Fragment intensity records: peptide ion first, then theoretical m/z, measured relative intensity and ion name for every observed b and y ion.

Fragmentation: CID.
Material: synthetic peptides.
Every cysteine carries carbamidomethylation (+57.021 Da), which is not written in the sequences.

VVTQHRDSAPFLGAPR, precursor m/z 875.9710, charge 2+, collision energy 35
272.17   4 "y2"
343.21   3 "y3"
400.23   5 "y4"
458.26   3 "y9^2"
462.24   2 "b8^2"
497.76   2 "b9^2"
513.31   4 "y5"
515.77   1 "y10^2"
546.28   4 "b10^2"
565.31   5 "b5"
593.82   3 "y11^2"
619.82   6 "b11^2"
660.38   3 "y6"
662.35   16 "y12^2"
676.36   9 "b12^2"
704.87   16 "b13^2"
721.41   10 "b6"
726.38   10 "y13^2"
740.39   15 "b14^2"
757.44   31 "y7"
776.90   9 "y14^2"
788.92   5 "b15^2"
826.44   4 "y15^2"
828.47   16 "y8"
836.44   79 "b7"
915.50   100 "y9"
923.47   5 "b8"
994.51   21 "b9"
1030.53   34 "y10"
1091.56   2 "b10"
1186.63   1 "y11"
1238.63   10 "b11"
1323.69   7 "y12"
1351.71   9 "b12"
1408.73   7 "b13"
1451.75   9 "y13"
1479.77   25 "b14"
1576.82   3 "b15"

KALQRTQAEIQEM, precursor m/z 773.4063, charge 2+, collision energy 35
279.10   1 "y2"
407.16   5 "y3"
441.28   1 "b4"
513.79   9 "b9^2"
520.24   4 "y4"
553.27   2 "y9^2"
570.33   12 "b10^2"
597.38   5 "b5"
617.30   2 "y10^2"
634.36   56 "b11^2"
649.29   2 "y5"
698.88   100 "b12^2"
709.36   6 "y12^2"
720.32   2 "y6"
826.49   11 "b7"
897.53   12 "b8"
949.43   2 "y8"
1026.57   27 "b9"
1105.53   3 "y9"
1139.65   32 "b10"
1233.59   3 "y10"
1267.71   4 "b11"
1346.67   3 "y11"
1417.71   6 "y12"

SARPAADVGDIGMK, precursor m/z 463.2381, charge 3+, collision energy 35
159.08   1 "b2"
278.15   4 "y2"
310.66   2 "y6^2"
315.18   2 "b3"
335.17   19 "y3"
360.19   20 "y7^2"
384.70   100 "b8^2"
413.21   9 "b9^2"
417.70   11 "y8^2"
448.26   5 "y4"
483.27   2 "b5"
527.27   5 "b11^2"
554.30   9 "b6"
555.78   5 "b12^2"
563.29   9 "y5"
615.32   5 "y12^2"
620.31   91 "y6"
621.30   32 "b13^2"
669.33   32 "b7"
719.38   7 "y7"
768.40   1 "b8"
834.40   2 "y8"